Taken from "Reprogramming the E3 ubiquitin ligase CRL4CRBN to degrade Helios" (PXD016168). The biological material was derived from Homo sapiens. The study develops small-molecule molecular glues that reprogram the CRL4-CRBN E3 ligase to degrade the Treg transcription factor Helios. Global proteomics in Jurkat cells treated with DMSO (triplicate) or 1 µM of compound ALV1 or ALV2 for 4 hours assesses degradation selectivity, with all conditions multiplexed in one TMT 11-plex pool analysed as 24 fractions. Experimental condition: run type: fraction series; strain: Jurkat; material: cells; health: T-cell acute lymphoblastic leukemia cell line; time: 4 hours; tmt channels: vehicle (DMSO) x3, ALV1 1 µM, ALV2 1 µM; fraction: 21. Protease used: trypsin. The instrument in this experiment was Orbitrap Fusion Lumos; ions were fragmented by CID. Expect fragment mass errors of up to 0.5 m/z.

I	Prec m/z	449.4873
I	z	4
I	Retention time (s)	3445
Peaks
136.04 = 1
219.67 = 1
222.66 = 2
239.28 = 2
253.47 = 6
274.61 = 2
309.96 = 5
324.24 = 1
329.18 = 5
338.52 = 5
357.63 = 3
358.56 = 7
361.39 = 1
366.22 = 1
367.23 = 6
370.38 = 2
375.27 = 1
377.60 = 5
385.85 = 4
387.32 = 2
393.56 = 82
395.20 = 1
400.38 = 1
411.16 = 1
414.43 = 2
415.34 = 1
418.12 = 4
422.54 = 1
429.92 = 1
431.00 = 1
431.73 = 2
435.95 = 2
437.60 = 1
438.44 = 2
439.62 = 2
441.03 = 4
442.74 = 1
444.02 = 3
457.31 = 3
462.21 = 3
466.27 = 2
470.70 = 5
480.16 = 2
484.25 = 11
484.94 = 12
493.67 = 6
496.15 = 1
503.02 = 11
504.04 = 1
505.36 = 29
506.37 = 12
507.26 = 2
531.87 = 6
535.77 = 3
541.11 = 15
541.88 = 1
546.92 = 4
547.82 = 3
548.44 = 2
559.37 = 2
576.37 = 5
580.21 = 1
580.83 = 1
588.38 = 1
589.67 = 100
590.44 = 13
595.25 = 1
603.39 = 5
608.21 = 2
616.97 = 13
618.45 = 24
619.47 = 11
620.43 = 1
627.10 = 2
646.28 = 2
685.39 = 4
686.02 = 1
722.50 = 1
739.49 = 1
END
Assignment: (tmt)-FQLPISSHC(cam)HPSR
ID confidence: 90%
Modified residues: a TMT 6/10/11-plex tag on the N-terminus and carbamidomethylation on C9 | Theoretical neutral mass: 1793.9198 Da | Bond coverage: 4 of 12 | Protein's organism: Homo sapiens | Measured neutral mass: 1793.920 Da | Order not fixed by the main ion series: F1-Q2, P4-I5, S7-R13
Peak labels:
y7++	441.03
y8++	484.25
y10++	589.67
y10+++	393.56
b2+	505.36
b3+	618.45
y9++ or b12+++	541.11
b2+ isotope	506.37
b3+ isotope	619.47